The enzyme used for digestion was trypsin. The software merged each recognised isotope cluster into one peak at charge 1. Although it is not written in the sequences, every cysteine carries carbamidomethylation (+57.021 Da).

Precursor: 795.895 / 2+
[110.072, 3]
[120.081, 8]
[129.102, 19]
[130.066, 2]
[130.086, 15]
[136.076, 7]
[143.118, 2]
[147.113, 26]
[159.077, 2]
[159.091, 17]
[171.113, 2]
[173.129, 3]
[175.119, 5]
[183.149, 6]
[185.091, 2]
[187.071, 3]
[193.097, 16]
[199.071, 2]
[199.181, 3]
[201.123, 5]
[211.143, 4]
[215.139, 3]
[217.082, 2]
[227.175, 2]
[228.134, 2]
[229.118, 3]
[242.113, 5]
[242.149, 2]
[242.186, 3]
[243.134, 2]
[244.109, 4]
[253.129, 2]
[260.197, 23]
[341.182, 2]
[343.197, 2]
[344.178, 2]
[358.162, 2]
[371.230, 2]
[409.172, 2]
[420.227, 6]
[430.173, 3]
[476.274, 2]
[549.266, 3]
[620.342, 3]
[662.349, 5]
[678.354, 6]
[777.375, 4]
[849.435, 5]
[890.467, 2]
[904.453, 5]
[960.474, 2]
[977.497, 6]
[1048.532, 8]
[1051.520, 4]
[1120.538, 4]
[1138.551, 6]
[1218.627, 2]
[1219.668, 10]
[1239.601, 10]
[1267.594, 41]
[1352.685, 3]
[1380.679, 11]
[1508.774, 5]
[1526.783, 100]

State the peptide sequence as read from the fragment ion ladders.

Precursor m/z 795.895, charge 2+, neutral mass 1589.775 Da.

y ladder, starting at 19.018 for water plus a proton, read from the C-terminus:
y1 147.113: +128.095 = K
y2 260.197: +113.084 = L/I
y3 420.227: +160.030 = C(+57.02)
y4 549.266: +129.039 = E
y5 662.349: +113.083 = L/I
y6 777.375: +115.026 = D
y7 890.467: +113.092 = L/I
y8 977.497: +87.030 = S
y9 1048.532: +71.035 = A
y11 1218.627: +170.095 = maybe A + V, or G + L/I; order not shown
MH+ - last y ion: 372.16 = perhaps W + W

b series read N-terminus first; origin at a proton (1.007):
b? 187.071: +186.064 = maybe W, or A + D, or E + G; order not shown
b? 430.173: +243.102 = maybe D + K, or D + Q, or E + N, or G + W; order not shown

b 187.071 plus y 1218.627 differs from the neutral mass plus two protons by 186.09 = W
b 430.173 plus y 1218.627 differs from the neutral mass plus two protons by 57.01 = G
b 430.173 plus y 1048.532 differs from the neutral mass plus two protons by 113.09 = L/I

From these steps alone: {186.064}WGLASLDLECLK. L = Leu or Ile.

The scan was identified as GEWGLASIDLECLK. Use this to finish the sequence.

186.064 Da is GE, whose residues add up to 186.064.
The whole peptide comes to 1589.776 Da, against 1589.775 measured.

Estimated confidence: almost certain
Matched peaks: 129.102 = y1-H2O | 130.086 = y1-NH3 | 147.113 = y1 | 159.077 = a2 | 159.091 = imm W | 187.071 = b2 | 242.149 = internal GLA | 242.186 = y2-H2O | 260.197 = y2 | 358.162 = internal DLE | 420.227 = y3 | 430.173 = b4 | 549.266 = y4 | 662.349 = y5 | 777.375 = y6 | 890.467 = y7 | 960.474 = y8-NH3 | 977.497 = y8 | 1048.532 = y9 | 1218.627 = y11